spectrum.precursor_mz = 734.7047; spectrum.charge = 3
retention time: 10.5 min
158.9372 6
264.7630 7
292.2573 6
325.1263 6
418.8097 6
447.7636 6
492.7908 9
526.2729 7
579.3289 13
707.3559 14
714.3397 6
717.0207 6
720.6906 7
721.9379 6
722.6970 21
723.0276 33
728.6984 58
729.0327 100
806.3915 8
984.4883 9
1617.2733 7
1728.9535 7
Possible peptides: unassigned

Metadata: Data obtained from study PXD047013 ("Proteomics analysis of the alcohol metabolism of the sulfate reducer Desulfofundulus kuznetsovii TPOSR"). The sample analysed here came from Desulfofundulus sp. TPOSR. Experimental condition: strain: TPOSR (DSM 110707); genome: GCF_011393055.1; material: cells; treatment: methanol (20 mM) as electron donor; time: mid-exponential phase. The sample was digested using trypsin. Mass spectrometer Orbitrap Exploris 480, fragmentation HCD.